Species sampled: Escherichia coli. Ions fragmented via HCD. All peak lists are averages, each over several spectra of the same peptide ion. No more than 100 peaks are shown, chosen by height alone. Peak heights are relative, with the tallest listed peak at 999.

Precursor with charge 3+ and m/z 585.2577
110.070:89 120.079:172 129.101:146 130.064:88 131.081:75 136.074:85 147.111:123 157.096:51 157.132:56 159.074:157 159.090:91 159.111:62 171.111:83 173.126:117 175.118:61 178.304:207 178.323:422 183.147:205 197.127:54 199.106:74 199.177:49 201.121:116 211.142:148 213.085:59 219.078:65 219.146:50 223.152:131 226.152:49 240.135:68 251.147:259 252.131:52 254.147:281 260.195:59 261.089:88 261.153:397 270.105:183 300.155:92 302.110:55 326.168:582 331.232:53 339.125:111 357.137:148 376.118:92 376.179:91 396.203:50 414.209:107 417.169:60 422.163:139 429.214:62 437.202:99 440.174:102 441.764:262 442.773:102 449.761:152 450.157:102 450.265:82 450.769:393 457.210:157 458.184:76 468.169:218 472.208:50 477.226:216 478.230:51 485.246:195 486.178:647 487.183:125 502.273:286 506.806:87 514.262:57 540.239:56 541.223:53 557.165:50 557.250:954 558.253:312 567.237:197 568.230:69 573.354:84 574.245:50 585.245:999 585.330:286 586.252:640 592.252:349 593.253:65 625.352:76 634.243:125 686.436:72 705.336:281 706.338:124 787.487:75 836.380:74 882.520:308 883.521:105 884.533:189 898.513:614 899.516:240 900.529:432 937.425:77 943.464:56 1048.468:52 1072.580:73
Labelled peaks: 147.111: y1 +K; 261.153: y2 +N; 131.081: y2 2+; 376.179: y3 +N[+0.9840]; 477.226: y4 +T; 592.252: y5 +D; 705.336: y6 +I; 836.380: y7 +M; 937.425: y8 +T; 159.074: b2 +AS; 129.101: y1-H2O; 574.245: y5-H2O; 1048.468: y9-H2O; 240.135: b3-H2O; 585.245: precursor 3+; 159.090: imm(W); 478.230: y4 iso1; 593.253: y5 iso1; 706.338: y6 iso1
Matches:
#1 ASVEDWETMIDTN[+0.9840]NK (prob. 95%)
Explained intensity: 21%; Bonds covered: 9 of 14; Protein: NADP-dependent 3-hydroxy acid dehydrogenase YdfG (ydfG, P39831); Taxon: Escherichia coli